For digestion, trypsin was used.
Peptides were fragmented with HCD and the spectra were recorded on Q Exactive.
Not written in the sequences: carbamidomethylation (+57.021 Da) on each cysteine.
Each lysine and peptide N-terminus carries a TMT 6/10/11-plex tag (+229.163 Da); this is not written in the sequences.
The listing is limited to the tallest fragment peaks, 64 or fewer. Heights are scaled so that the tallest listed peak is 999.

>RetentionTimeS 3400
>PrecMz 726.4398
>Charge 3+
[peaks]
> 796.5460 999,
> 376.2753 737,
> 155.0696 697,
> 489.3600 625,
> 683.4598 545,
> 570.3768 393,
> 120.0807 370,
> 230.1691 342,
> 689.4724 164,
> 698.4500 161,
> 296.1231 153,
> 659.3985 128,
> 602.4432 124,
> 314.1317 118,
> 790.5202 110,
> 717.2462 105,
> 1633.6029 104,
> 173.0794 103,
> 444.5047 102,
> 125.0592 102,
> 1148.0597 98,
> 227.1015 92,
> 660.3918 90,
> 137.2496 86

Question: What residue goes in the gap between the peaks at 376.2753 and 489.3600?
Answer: The match is leucine or isoleucine (L/I): gap 113.0847, residue mass 113.0841.

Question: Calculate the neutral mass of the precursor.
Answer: (m/z − 1.00728) × 3 = 2176.298 Da.

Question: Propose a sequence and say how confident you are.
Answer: VLQIIPESMFTSLLK, probability 99%

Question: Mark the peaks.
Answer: 376.2753 = y1 +K, 489.3600 = y2 +L, 602.4432 = y3 +L, 689.4724 = y4 +S, 790.5202 = y5 +T, 570.3768 = b3 +VLQ, 683.4598 = b4 +I, 796.5460 = b5 +I, 227.1015 = int PE, 296.1231 = int PES-H2O, 314.1317 = int PES, 120.0807 = immonium F, 230.1691 = intact tag

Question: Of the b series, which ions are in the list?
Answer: b3, b4 and b5.

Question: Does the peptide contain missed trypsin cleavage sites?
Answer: No.

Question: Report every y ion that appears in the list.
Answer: y1, y2, y3, y4 and y5.

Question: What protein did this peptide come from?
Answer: WASH complex subunit 5 (WASHC5, Q12768), residues 626 to 640.